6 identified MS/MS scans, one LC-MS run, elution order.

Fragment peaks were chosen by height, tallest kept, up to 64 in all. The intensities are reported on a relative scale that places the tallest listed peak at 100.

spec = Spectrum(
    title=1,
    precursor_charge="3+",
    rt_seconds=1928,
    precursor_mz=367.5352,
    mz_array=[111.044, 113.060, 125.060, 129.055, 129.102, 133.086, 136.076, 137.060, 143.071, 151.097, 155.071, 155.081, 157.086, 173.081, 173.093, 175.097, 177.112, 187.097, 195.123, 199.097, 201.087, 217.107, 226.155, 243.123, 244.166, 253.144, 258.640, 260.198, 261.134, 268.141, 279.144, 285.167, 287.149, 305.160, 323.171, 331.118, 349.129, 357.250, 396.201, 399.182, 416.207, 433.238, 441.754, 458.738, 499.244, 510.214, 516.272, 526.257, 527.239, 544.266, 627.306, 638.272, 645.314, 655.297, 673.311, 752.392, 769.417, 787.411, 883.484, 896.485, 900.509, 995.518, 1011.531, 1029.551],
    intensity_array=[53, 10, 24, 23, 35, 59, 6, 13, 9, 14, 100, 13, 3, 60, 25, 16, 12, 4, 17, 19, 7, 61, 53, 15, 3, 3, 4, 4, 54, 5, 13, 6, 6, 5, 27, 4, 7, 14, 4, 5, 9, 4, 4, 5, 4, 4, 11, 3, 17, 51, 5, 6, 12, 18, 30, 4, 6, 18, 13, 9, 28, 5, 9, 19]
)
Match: AEQRMQPKI [good]
Peak labels:
173.093	a(2)
201.087	b(2)
260.198	y(2)
357.250	y(3)
883.484	y(7)-NH3
900.509	y(7)
1029.551	y(8)

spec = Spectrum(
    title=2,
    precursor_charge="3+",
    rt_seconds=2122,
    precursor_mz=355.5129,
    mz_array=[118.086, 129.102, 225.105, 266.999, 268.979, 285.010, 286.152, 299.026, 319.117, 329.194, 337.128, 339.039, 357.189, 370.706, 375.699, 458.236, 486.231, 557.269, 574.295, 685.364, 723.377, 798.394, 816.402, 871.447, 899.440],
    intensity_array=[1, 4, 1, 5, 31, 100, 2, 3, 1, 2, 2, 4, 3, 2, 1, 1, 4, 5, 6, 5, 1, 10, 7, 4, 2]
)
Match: REAEAKMMV [firm]
Peak labels:
118.086	y(1)
286.152	b(2)
329.194	a(3)
357.189	b(3)
458.236	a(4)
486.231	b(4)
557.269	b(5)
685.364	b(6)
798.394	b(7)-H2O
816.402	b(7)

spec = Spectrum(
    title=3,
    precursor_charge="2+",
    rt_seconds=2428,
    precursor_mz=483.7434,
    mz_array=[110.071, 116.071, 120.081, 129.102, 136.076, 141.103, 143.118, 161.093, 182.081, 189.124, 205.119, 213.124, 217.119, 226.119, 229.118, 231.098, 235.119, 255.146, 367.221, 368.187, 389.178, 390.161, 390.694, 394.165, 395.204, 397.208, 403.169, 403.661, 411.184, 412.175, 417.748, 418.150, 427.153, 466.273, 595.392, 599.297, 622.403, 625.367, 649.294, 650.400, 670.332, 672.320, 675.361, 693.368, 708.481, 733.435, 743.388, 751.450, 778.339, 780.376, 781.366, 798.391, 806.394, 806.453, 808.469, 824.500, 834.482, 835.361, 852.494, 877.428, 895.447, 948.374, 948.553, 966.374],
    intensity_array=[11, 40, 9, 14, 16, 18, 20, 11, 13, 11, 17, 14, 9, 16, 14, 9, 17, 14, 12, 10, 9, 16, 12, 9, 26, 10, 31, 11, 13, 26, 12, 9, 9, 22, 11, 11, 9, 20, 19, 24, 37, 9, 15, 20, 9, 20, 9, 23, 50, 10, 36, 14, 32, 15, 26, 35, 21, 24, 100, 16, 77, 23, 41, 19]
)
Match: APQAGFPHAA [firm]
Peak labels:
110.071	immonium H
120.081	immonium F
141.103	a(2)
161.093	y(2)
395.204	y(4)
599.297	y(6)
670.332	y(7)
781.366	y(8)-NH3
798.391	y(8)
806.394	b(8)
877.428	b(9)
895.447	y(9)

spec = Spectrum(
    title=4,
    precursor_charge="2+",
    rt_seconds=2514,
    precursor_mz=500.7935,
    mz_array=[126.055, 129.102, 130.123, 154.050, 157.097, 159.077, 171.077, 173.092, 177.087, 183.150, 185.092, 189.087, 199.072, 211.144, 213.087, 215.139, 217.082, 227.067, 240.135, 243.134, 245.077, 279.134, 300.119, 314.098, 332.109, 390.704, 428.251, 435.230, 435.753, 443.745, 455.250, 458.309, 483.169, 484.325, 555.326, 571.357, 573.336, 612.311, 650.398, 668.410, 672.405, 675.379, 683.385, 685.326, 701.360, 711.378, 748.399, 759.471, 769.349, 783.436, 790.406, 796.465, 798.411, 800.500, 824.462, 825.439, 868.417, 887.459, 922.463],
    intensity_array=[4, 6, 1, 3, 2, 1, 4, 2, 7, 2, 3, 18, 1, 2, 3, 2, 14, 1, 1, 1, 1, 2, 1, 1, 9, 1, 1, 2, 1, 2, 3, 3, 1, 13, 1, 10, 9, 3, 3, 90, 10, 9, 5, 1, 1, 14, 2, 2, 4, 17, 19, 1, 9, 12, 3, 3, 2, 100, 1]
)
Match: AEKVDAVRI [good]
Peak labels:
173.092	a(2)
428.251	b(4)
458.309	y(4)
555.326	y(5)-H2O
573.336	y(5)
672.405	y(6)
800.500	y(7)
Probable second peptide in the scan: SEDPSPRVI (2+), giving b(2) 217.082, b(3) 332.109, y(4) 484.325, y(5) 571.357, y(6) 668.410, b(7) 769.349, y(7) 783.436, b(8) 868.417

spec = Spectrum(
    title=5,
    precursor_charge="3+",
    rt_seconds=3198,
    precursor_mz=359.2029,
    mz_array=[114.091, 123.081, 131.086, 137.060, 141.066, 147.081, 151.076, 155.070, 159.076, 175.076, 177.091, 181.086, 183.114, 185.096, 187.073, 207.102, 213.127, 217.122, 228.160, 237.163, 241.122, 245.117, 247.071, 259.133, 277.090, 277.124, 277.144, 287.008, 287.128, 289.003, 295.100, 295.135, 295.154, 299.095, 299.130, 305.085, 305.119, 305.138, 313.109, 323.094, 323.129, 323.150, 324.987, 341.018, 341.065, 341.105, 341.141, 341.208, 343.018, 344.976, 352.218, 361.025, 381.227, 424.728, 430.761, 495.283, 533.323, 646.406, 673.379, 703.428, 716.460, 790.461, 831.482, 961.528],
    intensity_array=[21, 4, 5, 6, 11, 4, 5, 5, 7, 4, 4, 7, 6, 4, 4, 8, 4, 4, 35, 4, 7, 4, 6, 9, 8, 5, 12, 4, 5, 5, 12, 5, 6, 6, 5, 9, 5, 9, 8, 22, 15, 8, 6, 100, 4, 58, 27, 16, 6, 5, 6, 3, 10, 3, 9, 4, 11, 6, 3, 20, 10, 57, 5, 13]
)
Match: GEVSGLMRKV [firm]
Peak labels:
159.076	a(2)
187.073	b(2)
352.218	y(6)++
533.323	y(4)
646.406	y(5)
703.428	y(6)
790.461	y(7)

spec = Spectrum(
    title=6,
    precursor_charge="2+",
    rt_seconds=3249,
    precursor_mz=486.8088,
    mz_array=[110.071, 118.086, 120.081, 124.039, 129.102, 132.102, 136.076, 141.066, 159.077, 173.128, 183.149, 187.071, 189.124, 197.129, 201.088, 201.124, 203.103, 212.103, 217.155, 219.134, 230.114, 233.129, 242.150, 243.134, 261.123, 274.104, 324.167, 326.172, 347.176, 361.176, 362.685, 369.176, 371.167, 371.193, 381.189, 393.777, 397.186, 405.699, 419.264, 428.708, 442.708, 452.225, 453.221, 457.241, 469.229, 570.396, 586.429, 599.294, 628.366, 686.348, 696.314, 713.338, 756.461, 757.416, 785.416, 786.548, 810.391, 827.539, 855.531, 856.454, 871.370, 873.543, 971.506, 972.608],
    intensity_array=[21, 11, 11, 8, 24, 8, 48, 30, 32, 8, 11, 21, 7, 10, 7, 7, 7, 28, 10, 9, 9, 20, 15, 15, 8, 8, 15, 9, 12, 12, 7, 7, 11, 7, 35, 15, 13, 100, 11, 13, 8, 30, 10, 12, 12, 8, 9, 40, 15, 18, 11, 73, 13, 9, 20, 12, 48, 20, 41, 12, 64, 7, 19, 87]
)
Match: GESLKLKVV [firm]
Peak labels:
118.086	y(1)
159.077	a(2)
187.071	b(2)
217.155	y(2)
274.104	b(3)
369.176	b(4)-H2O
393.777	y(7)++
419.264	b(8)-H2O++
586.429	y(5)
628.366	b(6)
756.461	b(7)
786.548	y(7)
827.539	a(8)
855.531	b(8)
972.608	parent
Probable second peptide in the scan: YPNFAGPHA (2+), giving b(2) 261.123, y(3) 324.167, y(4) 381.189, y(5) 452.225, y(6) 599.294, y(7) 713.338, y(8) 810.391

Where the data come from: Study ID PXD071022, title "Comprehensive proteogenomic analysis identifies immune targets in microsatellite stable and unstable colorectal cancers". Organism(s): Homo sapiens. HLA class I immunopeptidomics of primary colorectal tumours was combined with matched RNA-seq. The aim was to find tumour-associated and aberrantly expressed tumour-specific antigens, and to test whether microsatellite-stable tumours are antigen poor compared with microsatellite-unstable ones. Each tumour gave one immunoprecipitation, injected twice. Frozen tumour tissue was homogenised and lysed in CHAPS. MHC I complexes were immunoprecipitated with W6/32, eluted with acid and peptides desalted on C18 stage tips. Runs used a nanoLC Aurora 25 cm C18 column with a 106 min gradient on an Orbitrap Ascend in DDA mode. The sample: material: primary tumor tissue (large intestine); clinical group: mucinous adenocarcinoma; extract: HLA class I peptides (W6/32 immunoprecipitation). These are peptides measured without any protease digest. The spectra were recorded on Orbitrap Ascend.